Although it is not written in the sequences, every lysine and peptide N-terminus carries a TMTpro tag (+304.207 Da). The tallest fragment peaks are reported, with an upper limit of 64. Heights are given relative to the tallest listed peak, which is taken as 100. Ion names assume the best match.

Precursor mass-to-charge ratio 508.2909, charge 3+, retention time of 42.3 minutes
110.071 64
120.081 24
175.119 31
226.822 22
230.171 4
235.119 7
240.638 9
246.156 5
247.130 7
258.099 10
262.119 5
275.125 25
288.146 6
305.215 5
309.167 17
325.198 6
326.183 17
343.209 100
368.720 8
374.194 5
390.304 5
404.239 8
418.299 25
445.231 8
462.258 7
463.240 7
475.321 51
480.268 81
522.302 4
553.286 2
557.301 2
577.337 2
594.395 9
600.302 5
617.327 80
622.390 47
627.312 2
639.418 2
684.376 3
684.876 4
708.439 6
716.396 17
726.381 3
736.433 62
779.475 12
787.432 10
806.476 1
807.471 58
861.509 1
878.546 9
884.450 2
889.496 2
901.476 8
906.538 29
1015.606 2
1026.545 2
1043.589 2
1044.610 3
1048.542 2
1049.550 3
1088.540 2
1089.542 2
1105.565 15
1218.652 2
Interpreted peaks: 175.119: y(1) +R | 246.156: y(2) +A | 343.209: y(3) +P | 480.268: y(4) +H | 240.638: y(4)^2 | 617.327: y(5) +H | 309.167: y(5)^2 | 716.396: y(6) +V | 787.432: y(7) +A | 901.476: y(8) +N | 1048.542: y(9) +F | 1105.565: y(10) +G | 553.286: y(10)^2 | 418.299: b(1) +L | 475.321: b(2) +G | 622.390: b(3) +F | 736.433: b(4) +N | 807.471: b(5) +A | 906.538: b(6) +V | 1043.589: b(7) +H | 522.302: b(7)^2 | 325.198: y(3)-18 | 326.183: y(3)-17 | 462.258: y(4)-18 | 463.240: y(4)-17 | 600.302: y(5)-17 | 884.450: y(8)-17 | 1088.540: y(10)-17 | 390.304: a(1) | 594.395: a(3) | 708.439: a(4) | 779.475: a(5) | 878.546: a(6) | 1015.606: a(7) | 235.119: int. HP | 247.130: int. HH-28 | 262.119: int. FN | 275.125: int. HH | 374.194: int. VHH | 445.231: int. AVHH | 110.071: immonium H | 120.081: immonium F | 305.215: tag ion | 1089.542: y(10)-17 isotope
Match: LGFNAVHHPAR (99%)
Modifications: only the fixed ones
Formula: C63[13C]7H108N20[15N]2O16
Theoretical neutral mass: 1521.8489 Da
Matched intensity: 91%
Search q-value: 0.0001

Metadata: The sample was digested using trypsin. Measured on Orbitrap Fusion Lumos.